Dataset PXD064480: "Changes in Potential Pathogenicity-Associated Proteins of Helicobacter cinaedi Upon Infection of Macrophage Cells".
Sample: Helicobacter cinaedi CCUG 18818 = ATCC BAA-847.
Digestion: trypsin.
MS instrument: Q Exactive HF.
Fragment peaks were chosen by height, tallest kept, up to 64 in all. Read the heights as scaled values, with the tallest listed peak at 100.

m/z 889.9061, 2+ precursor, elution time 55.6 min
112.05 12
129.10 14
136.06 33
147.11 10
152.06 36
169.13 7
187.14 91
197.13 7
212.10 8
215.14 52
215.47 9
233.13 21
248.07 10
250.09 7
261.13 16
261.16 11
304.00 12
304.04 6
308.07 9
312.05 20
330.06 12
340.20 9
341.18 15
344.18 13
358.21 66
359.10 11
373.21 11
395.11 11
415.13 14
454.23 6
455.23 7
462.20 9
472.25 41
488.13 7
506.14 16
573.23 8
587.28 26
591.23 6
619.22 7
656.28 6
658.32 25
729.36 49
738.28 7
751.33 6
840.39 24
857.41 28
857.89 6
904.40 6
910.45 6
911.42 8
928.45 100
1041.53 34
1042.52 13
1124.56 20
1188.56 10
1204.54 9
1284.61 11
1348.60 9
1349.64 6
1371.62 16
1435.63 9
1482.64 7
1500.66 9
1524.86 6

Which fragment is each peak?
147.11,y1
261.16,y2
358.21,y3
472.25,y4
587.28,y5
658.32,y6
729.36,y7
857.41,y8
928.45,y9
1041.53,y10
1188.56,y11
1348.60,y12
1435.63,y13
215.14,b2
344.18,b3
738.28,b6
129.10,y1-H2O
340.20,y3-H2O
341.18,y3-NH3
455.23,y4-NH3
840.39,y8-NH3
911.42,y9-NH3
1284.61,y12-CH4SO
197.13,b2-H2O
904.40,b8-H2O
1500.66,b14-H2O
187.14,a2
212.10,internal-NP
233.13,internal-M[Oxidation]I-CO
248.07,internal-SC[Carbamidomethyl]
261.13,internal-M[Oxidation]I
308.07,internal-C[Carbamidomethyl]M[Oxidation]
395.11,internal-SC[Carbamidomethyl]M[Oxidation]

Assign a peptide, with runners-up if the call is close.
TLESC[Carbamidomethyl]M[Oxidation]IAQAADNPNK (99%)

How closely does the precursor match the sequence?
That is an error of +0.1 ppm, since the calculated m/z is 889.9060.

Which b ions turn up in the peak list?
b2, b3 and b6.